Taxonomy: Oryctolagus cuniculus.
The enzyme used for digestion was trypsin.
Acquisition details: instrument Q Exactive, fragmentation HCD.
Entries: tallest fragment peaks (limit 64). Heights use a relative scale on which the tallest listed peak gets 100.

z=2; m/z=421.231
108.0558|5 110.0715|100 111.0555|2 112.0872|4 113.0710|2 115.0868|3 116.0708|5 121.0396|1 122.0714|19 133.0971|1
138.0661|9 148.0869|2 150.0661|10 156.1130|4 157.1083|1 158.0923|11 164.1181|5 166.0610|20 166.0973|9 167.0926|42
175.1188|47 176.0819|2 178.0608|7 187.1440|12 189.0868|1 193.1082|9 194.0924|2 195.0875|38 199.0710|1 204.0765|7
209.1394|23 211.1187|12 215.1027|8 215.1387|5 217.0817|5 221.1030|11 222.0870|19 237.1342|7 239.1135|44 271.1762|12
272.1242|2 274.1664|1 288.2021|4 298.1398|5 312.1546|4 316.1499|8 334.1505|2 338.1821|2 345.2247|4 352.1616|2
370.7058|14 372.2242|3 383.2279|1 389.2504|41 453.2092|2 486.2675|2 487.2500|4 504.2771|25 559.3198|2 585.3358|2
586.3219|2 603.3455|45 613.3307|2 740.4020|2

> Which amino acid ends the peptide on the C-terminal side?
Arginine [R].

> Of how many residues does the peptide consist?
Its length is 7 residues.

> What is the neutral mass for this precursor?
Evaluating 2 × (m/z − 1.00728) gives 840.447 Da.

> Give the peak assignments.
110.0715  immonium H
175.1188  y1
603.3455  y5
239.1135  b2
389.2504  y3
504.2771  y4
209.1394  int. HV-CO
370.7058  y6++
271.1762  y2-NH3
211.1187  a2
187.1440  int. TL-CO
221.1030  b2-H2O
158.0923  y1-NH3
316.1499  int. VDT
215.1027  int. VD
237.1342  int. HV
217.0817  int. DT
298.1398  int. VDT-H2O
215.1387  int. TL
288.2021  y2
112.0872  immonium R-NH3
487.2500  y4-NH3
372.2242  y3-NH3
338.1821  b3
486.2675  y4-H2O
453.2092  b4
352.1616  int. HVD
586.3219  y5-NH3
585.3358  y5-H2O
740.4020  y6
199.0710  int. DT-H2O
189.0868  int. DT-CO
157.1083  y1-H2O

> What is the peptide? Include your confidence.
THVDTLR (confidence 0.99)

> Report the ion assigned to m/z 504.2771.
The peak at m/z 504.2771 comes from y4, that is, the last 4 residues (DTLR), charge 1+.

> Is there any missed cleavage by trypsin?
It has none.

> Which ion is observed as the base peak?
The peak at m/z 110.0715 is the ion immonium H, which here means the immonium ion of histidine.

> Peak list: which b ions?
b2, b3 and b4.